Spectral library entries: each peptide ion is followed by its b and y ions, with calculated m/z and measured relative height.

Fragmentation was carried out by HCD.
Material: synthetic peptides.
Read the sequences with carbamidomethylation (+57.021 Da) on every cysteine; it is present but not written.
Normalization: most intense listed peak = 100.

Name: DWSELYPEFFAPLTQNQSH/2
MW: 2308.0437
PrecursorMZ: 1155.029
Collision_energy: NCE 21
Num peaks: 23
243.109 5 y2
302.114 5 b2
389.146 2 b3
485.210 6 y4
518.188 15 b4
613.269 11 y5
631.272 54 b5
714.317 10 y6
758.365 15 y13^2+
794.336 100 b6
839.897 21 y14^2+
896.439 6 y15^2+
924.453 67 y8
960.960 5 y16^2+
995.490 36 y9
1004.476 7 y17^2+
1020.431 3 b8
1142.559 18 y10
1167.499 9 b9
1289.627 7 y11
1314.568 10 b10
1385.605 12 b11
1515.723 55 y13

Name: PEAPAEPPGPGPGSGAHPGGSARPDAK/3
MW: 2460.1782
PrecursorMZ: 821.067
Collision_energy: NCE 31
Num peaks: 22
218.150 1 y2
227.103 16 b2
298.140 38 b3
395.193 4 b4
430.230 1 y4
466.230 4 b5
478.251 4 y10^2+
595.272 25 b6
692.325 1 b7
731.363 2 y16^2+
753.852 1 b17^2+
808.400 6 y18^2+
836.911 8 y19^2+
858.443 2 y9
885.438 14 y20^2+
933.964 100 y21^2+
955.496 13 y10
998.485 2 y22^2+
1034.004 1 y23^2+
1082.530 12 y24^2+
1092.554 1 y11
1118.049 2 y25^2+

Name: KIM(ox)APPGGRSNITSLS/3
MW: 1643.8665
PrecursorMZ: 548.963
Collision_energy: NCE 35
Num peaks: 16
106.050 38 y1
195.114 1 b3^2+
219.134 19 y2
242.186 6 b2
279.159 1 b5^2+
306.166 1 y3
389.222 7 b3
460.259 30 b4
506.274 2 b10^2+
557.312 6 b5
563.295 100 b11^2+
619.837 33 b12^2+
654.364 2 b6
670.361 25 b13^2+
713.877 54 b14^2+
770.419 9 b15^2+

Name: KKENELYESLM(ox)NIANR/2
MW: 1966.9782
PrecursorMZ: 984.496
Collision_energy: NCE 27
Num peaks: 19
175.119 43 y1
257.197 57 b2
289.162 29 y2
360.199 71 y3
386.240 29 b3
500.283 14 b4
587.326 29 y5
629.325 57 b5
734.361 29 y6
742.409 71 b6
847.445 29 y7
905.473 57 b7
920.449 100 y15^2+
934.477 86 y8
1034.515 57 b8
1063.520 71 y9
1226.583 57 y10
1234.631 14 b10
1339.667 29 y11

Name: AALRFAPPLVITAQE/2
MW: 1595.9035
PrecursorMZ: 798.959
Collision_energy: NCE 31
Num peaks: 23
148.060 2 y1
276.119 60 y2
347.156 19 y3
364.216 17 b7^2+
412.267 5 b4
412.742 38 b8^2+
448.204 19 y4
469.285 49 b9^2+
518.819 100 b10^2+
559.335 5 b5
561.288 11 y5
575.361 14 b11^2+
625.885 26 b12^2+
630.372 72 b6
660.356 2 y6
661.403 3 b13^2+
727.425 7 b7
937.562 71 b9
967.546 19 y9
1036.630 86 b10
1149.714 52 b11
1250.762 21 b12
1321.799 31 b13

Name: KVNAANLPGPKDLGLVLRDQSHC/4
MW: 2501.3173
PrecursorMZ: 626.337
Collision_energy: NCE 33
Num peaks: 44
179.048 100 y1
228.171 19 b2
299.669 2 b6^2+
316.107 26 y2
342.214 9 b3
403.139 8 y3
413.251 6 b4
531.198 8 y4
546.619 11 y14^3+
564.285 6 y9^2+
565.626 4 y15^3+
592.796 6 y10^2+
597.977 59 y16^3+
603.336 6 b12^2+
635.672 8 y17^3+
646.225 6 y5
649.338 13 y11^2+
658.049 6 b19^3+
673.686 6 y18^3+
688.388 4 b14^2+
697.365 17 y19^3+
700.736 6 b20^3+
706.851 11 y12^2+
711.415 19 b7
721.044 15 y20^3+
729.746 13 b21^3+
744.930 4 b15^2+
759.059 40 y21^3+
770.899 6 y13^2+
775.433 8 b22^3+
792.081 15 y22^3+
794.464 4 b16^2+
802.326 6 y6
819.425 13 y14^2+
847.936 17 y15^2+
865.489 6 b9
896.462 94 y16^2+
915.410 6 y7
953.004 8 y17^2+
1010.026 8 y18^2+
1014.479 4 y8
1045.544 6 y19^2+
1184.584 4 y10
1297.668 2 y11

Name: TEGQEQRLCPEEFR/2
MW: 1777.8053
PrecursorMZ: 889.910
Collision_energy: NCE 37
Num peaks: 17
175.119 45 y1
231.098 19 b2
288.119 6 b3
322.187 100 y2
416.178 10 b4
451.230 26 y3
617.803 42 y9^2+
677.325 52 y5
774.865 68 y12^2+
829.380 13 b7
837.356 35 y6
942.464 6 b8
950.440 32 y7
1102.495 19 b9
1199.547 3 b10
1328.590 16 b11
1457.633 26 b12